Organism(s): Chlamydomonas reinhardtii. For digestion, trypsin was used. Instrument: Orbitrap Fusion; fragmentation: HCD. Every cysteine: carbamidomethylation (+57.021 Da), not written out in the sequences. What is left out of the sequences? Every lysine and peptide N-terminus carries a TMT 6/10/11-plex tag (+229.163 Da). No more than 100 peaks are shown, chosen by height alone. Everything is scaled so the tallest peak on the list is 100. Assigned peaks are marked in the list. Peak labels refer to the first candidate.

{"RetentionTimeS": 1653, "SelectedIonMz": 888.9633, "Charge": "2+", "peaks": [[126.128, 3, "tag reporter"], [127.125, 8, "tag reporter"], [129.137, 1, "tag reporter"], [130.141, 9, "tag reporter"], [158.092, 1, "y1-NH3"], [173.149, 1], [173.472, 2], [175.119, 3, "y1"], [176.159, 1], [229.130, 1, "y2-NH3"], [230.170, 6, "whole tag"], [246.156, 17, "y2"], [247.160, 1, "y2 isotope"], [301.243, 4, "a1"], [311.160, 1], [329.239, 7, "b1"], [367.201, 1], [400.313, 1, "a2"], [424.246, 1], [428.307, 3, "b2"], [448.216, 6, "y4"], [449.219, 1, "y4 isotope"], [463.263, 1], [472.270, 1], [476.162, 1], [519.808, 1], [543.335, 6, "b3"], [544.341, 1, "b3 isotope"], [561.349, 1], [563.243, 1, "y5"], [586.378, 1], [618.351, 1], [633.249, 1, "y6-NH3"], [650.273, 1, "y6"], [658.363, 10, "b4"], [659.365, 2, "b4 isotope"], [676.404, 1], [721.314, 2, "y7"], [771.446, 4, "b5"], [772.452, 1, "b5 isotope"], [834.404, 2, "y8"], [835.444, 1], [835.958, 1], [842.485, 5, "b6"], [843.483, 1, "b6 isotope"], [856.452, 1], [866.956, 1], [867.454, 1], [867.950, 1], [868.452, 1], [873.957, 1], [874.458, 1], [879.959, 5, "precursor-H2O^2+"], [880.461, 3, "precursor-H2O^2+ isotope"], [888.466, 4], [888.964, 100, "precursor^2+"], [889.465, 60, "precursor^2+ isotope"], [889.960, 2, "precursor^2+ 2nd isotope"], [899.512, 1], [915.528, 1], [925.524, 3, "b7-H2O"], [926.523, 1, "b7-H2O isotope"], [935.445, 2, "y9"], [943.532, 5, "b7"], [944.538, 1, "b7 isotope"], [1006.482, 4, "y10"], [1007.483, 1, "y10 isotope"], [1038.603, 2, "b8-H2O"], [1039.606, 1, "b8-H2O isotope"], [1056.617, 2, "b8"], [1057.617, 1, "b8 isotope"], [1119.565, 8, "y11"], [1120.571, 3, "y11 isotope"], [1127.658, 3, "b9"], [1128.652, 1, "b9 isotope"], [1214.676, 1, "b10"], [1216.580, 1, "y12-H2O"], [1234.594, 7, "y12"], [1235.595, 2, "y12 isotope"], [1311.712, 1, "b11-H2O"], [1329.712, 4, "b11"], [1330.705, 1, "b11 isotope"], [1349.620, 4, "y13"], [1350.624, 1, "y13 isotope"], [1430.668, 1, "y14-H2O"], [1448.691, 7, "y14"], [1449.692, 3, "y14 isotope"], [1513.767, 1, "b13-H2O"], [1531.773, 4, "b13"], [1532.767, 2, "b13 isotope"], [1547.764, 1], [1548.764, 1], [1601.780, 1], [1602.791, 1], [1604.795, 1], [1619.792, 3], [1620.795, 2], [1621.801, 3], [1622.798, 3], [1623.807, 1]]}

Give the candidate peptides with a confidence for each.
VVDDLATIASDSDAR, probability 0.99

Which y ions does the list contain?
y1, y2, y4, y5, y6, y7, y8, y9, y10, y11, y12, y13 and y14.

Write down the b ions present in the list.
b1, b2, b3, b4, b5, b6, b7, b8, b9, b10, b11 and b13.